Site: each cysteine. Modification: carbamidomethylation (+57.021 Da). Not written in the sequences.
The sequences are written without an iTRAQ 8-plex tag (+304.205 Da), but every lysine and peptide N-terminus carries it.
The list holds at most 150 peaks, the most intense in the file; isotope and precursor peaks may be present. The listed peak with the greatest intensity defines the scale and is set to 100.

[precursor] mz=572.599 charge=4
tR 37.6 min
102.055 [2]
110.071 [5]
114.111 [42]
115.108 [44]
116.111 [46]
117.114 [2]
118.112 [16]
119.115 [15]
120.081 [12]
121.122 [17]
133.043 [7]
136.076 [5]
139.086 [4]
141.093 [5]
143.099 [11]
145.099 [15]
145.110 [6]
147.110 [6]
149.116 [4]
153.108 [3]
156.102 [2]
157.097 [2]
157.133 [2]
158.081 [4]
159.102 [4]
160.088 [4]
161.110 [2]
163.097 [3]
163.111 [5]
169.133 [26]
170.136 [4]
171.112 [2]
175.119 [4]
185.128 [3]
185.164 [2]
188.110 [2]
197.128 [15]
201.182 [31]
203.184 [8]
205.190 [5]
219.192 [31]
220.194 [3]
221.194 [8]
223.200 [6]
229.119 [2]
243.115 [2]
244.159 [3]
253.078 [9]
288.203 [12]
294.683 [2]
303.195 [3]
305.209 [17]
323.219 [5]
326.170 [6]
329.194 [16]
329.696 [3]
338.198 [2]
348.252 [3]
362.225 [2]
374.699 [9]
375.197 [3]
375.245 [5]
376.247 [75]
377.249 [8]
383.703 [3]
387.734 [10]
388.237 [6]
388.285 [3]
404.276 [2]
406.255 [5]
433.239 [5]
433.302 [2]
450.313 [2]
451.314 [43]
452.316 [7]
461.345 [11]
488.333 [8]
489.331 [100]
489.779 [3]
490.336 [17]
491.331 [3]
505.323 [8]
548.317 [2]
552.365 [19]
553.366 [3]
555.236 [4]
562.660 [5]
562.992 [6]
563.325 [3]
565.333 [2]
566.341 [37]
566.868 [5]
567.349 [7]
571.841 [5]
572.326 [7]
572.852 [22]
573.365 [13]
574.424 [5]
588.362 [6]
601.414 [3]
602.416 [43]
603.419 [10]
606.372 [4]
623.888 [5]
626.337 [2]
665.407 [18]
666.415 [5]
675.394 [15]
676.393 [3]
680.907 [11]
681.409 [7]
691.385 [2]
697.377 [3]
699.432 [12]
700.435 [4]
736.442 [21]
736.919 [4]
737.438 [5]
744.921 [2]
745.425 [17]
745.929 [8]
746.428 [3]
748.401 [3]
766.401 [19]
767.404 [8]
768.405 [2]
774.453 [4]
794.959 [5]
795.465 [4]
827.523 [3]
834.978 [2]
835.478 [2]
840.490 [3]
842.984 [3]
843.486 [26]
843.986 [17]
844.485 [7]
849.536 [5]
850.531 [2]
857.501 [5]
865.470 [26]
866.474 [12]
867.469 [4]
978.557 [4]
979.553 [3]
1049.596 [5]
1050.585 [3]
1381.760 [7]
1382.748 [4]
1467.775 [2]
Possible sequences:
1. AIIPVENDKFTK (confident)
Chemical formula: C84[13C]21H175N24[15N]3O28 | Calculated monoisotopic mass: 2286.3715 Da | Backbone bonds with an ion: 10 of 11 | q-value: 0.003 | Protein match: Putative hemocyte protein-glutamine gamma-glutamyltransferase (C7M84_020447, A0A3R7PCW4) | Position in protein: 154-165 | Observed mass: 2286.367 Da | Residues the ladder does not order: D8-K9
Fragment ions:
ion	m/z
y(1)	451.314
y(2)	552.365
y(3)	699.432
y(5)++	623.888
y(6)++	680.907
y(7)++	745.425
y(8)++	794.959
y(9)++	843.486
y(9)+++	562.660
b(1)	376.247
b(2)	489.331
b(3)	602.416
y(9)-NH3++	834.978
a(1)	348.252
a(3)	574.424
internal PVE	326.170
internal PVEND	555.236
imm(E)	102.055
tag ion	305.209
reporter	114.111
reporter	115.108
reporter	116.111
reporter	117.114
reporter	118.112
reporter	119.115
reporter	121.122
b(1) isotope	377.249
y(1) isotope	452.316
b(2) isotope	490.336
y(2) isotope	553.366
y(9)+++ isotope	562.992
y(9)+++ 2nd isotope	563.325
b(3) isotope	603.419
y(6)++ isotope	681.409
y(3) isotope	700.435
y(7)++ isotope	745.929
y(7)++ 2nd isotope	746.428
y(8)++ isotope	795.465
y(9)-NH3++ isotope	835.478
y(9)++ isotope	843.986
y(9)++ 2nd isotope	844.485

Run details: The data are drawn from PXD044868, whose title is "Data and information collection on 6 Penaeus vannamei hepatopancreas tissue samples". Sampled organism(s): Penaeus vannamei. Sample details: material: hepatopancreas; treatment: white spot syndrome virus infection; time: 12 h post infection. enzyme=trypsin. Instrument = Q Exactive HF.